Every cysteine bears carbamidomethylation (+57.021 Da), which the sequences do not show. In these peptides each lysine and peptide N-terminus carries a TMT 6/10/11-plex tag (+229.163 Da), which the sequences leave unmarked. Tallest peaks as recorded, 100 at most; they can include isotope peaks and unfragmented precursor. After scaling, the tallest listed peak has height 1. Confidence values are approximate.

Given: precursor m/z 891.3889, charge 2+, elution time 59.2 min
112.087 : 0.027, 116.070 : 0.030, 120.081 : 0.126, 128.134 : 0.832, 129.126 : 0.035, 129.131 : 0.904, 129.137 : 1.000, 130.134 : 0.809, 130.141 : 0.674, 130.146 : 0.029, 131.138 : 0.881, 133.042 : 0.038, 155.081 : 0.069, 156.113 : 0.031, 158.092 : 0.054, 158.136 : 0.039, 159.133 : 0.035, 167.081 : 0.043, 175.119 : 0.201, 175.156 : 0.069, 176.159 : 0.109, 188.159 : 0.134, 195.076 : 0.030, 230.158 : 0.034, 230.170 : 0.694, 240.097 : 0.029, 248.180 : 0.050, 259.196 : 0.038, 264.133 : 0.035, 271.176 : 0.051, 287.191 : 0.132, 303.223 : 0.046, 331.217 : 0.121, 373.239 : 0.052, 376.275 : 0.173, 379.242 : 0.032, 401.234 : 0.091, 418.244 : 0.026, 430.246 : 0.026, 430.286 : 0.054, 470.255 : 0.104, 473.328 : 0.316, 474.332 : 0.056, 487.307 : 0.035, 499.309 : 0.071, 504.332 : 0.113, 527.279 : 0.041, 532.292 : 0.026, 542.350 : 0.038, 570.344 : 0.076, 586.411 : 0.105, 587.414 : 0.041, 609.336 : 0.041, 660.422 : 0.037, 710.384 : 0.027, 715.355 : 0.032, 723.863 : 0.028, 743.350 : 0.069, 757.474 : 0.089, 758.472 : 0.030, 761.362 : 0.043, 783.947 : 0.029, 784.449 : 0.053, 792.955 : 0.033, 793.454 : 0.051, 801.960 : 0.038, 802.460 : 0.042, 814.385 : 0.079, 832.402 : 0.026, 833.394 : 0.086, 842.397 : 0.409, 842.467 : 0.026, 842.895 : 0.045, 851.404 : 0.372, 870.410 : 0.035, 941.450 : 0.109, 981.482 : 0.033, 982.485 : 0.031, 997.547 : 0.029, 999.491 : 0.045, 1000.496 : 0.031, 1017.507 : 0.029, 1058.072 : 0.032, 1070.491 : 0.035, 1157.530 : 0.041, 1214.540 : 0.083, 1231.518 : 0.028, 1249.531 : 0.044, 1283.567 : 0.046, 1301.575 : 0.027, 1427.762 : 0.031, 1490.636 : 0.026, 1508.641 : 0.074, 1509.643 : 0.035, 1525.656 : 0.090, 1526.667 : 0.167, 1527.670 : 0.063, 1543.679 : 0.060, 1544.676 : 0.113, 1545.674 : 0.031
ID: GNS(ph)GSEACTSSFLR (secure, 99%)
PTMs: phosphorylation on S3
Molecular formula: C66[13C]4H114N20[15N]O29PS
Error: -1.2 ppm
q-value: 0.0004
Protein: Zinc finger protein 106 (ZNF106, Q9H2Y7)
Position in protein: 1300-1313
Precursor neutral mass: 1780.763 Da
Order not shown by the fragments: S10-L13
Ion assignments: immonium R-NH3 = 112.09, immonium F = 120.08, tag reporter = 128.13, tag reporter = 129.13, tag reporter = 129.13, tag reporter = 129.14, tag reporter = 130.13, tag reporter = 130.14, tag reporter = 130.15, tag reporter = 131.14, immonium C(cam) = 133.04, y1-NH3 = 158.09, y1 = 175.12, whole tag = 230.17, a1 = 259.20, y2-NH3 = 271.18, b1 = 287.19, a2 = 373.24, b2 = 401.23, y3-NH3 = 418.24, b3-H3PO4 = 470.26, b4-H3PO4 = 527.28, y5 = 609.34, y6 = 710.38, b6-H3PO4 = 743.35, b7-H3PO4 = 814.39, precursor-H3PO4 2+ = 842.40, precursor-H3PO4 2+ M+1 = 842.90, y7 = 870.41, y8 = 941.45, y9 = 1070.49, y10 = 1157.53, y11 = 1214.54, b11-H3PO4 = 1249.53, y12-H3PO4 = 1283.57

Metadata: The sample was obtained from Homo sapiens. Protease for the digest: trypsin. MS/MS acquired on Q Exactive.